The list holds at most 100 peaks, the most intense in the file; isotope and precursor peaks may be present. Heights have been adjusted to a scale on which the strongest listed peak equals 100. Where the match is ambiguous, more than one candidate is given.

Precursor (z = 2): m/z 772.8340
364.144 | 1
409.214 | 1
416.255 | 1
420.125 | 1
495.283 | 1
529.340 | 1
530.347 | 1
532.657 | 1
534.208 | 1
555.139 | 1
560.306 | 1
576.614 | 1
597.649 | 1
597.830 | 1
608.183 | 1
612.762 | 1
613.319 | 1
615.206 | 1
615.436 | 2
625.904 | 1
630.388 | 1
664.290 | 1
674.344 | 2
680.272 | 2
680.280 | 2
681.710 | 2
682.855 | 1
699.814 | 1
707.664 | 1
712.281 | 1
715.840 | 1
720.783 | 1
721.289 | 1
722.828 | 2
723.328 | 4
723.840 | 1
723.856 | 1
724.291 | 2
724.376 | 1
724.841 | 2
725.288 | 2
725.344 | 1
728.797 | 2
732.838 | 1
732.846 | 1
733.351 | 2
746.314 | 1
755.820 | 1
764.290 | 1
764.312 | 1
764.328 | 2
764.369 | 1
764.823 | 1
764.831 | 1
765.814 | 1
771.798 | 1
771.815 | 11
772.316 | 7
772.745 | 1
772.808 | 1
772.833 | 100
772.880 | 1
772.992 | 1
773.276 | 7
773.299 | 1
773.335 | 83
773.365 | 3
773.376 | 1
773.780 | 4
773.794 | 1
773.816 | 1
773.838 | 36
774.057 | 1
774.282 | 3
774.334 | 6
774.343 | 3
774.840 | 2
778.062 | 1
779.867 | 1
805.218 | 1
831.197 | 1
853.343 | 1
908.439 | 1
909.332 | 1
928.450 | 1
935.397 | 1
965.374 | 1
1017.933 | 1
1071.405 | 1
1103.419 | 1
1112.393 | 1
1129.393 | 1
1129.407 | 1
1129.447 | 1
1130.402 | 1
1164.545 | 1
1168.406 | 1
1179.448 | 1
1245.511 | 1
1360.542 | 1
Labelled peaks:
416.26: y4+
529.34: y5+
630.39: y6+
680.27: y10++
1129.41: b8+
1112.39: b8-NH3+
1168.41: b9-H2O+
723.86: precursor-H3PO4++
764.31: precursor-NH3++
772.83: precursor++
1130.40: b8+ isotope
Candidates:
  GKDY[Phospho]Y[Phospho]QTLGLAR (probable, 90%)
Modified residues: phosphorylation on Y4 and phosphorylation on Y5 | Formula: C62H99N17O25P2 | Calculated monoisotopic mass: 1543.6473 Da | Precursor mass error: +4.0 ppm | Share of listed intensity explained: 30% | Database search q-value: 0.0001 | Source protein: DnaJ homolog subfamily B member 1 (DNAJB1, P25685) | Stretches of unproven order: G1-K2, D3-Q6, G9-R12

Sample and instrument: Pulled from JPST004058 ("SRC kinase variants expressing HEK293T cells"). The biological material was derived from Homo sapiens. Recorded for this sample: strain: HEK293T; material: cell lysate; extract: TiO2 phosphopeptide enrichment. The protein sample was treated with trypsin for digestion.